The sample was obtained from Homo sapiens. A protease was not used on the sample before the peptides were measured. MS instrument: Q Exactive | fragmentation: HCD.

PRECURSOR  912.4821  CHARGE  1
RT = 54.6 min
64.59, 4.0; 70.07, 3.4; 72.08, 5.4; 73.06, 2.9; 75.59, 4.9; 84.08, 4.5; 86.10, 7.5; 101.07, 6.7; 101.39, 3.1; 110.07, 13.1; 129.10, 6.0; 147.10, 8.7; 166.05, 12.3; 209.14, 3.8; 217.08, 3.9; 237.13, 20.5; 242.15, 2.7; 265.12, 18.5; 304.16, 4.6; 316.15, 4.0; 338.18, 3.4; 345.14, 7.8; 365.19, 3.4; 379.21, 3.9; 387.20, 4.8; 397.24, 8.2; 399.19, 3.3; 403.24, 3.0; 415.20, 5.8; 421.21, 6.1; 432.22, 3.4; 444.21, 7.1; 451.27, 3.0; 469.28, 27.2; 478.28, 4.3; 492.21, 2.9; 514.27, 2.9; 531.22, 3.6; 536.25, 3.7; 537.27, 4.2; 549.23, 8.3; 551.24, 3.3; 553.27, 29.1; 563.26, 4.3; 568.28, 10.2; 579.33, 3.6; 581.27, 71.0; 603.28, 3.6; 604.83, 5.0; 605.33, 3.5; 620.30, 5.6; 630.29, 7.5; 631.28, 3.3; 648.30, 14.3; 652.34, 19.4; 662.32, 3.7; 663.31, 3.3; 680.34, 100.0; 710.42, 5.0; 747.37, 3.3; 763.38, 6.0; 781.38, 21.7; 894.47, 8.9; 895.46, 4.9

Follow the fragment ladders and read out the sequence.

For the precursor at m/z 912.4821 in charge state 1+, the neutral mass is 911.475 Da.

b ladder (N-terminus first), start = proton (1.007):
b? 316.15: +315.14 = a gap, left open
b? 444.21: +128.06 = Q
b? 581.27: +137.06 = H
b? 680.34: +99.07 = V
b? 781.38: +101.04 = T
End of the b ladder to MH+ - H2O: 113.09 = L/I

Together the steps give <gap 315.14>QHVTL, with each open stretch written as its mass. L = Leu or Ile.

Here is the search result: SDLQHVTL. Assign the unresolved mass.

The gap of 315.14 is SDL, calculated 315.143.
Its calculated mass is 911.471 Da, and the precursor gives 911.475.

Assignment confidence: confident
Interpreted peaks: 72.08 imm V | 86.10 imm L/I | 101.07 imm Q | 110.07 imm H | 209.14 internal-HV-CO | 237.13 internal-HV | 242.15 internal-LQ | 316.15 b3 | 338.18 internal-HVT | 365.19 internal-QHV | 379.21 internal-LQH | 444.21 b4 | 451.27 y4-H2O | 469.28 y4 | 478.28 internal-LQHV | 553.27 a5 | 563.26 b5-H2O | 579.33 y5-H2O | 581.27 b5 | 652.34 a6 | 662.32 b6-H2O | 663.31 b6-NH3 | 680.34 b6 | 710.42 y6 | 763.38 b7-H2O | 781.38 b7 | 894.47 prec-H2O
Probably mixed in: SEQFGVVM(+15.99) (1+, m/z 912.42): 166.05 y1 | 217.08 b2 | 265.12 y2 | 345.14 b3 | 421.21 y4 | 492.21 b4 | 549.23 b5 | 568.28 y5 | 648.30 b6 | 747.37 b7